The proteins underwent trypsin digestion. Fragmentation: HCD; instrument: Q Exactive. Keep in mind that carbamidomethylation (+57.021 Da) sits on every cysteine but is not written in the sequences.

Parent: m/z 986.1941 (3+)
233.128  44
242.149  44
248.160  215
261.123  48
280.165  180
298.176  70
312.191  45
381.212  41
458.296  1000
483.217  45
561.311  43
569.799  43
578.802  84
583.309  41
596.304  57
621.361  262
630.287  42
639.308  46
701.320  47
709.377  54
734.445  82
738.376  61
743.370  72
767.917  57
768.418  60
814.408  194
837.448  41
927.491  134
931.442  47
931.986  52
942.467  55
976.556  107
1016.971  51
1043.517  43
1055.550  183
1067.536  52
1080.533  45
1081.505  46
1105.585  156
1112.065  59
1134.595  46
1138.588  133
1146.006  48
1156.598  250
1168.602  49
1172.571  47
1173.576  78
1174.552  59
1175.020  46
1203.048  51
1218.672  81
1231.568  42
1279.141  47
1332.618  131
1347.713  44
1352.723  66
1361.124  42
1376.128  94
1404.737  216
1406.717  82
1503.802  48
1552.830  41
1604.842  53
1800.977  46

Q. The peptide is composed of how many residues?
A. Number of residues: 27.

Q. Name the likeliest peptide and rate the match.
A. LPADAQFALQTPVTVGELENQLYPITK
Match confidence: 0.99

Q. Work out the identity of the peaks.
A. 458.30: y4, 621.36: y5, 1156.60: b11, 1404.74: y12, 248.16: y2, 814.41: b8, 1055.55: b10, 280.17: internal-TPV-H2O, 1105.59: y9, 927.49: b9, 1138.59: b11-H2O, 976.56: y8, 734.45: y6, 1218.67: y10, 743.37: b7, 298.18: internal-TPV, 1352.72: b13, 596.30: b6, 1604.84: y14, 1503.80: y13, 261.12: internal-YP, 1800.98: y16, 483.22: internal-PADAQ, 312.19: internal-PIT, 1347.71: y11, 242.15: internal-LQ, 233.13: internal-YP-CO, 630.29: internal-PADAQF, 583.31: internal-PVTVGE, 1552.83: b15

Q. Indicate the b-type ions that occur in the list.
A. b6, b7, b8, b9, b10, b11, b13 and b15.

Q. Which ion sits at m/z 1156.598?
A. m/z 1156.598: b11, the first 11 residues (LPADAQFALQT), charge 1+.

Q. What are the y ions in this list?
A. y2, y4, y5, y6, y8, y9, y10, y11, y12, y13, y14 and y16.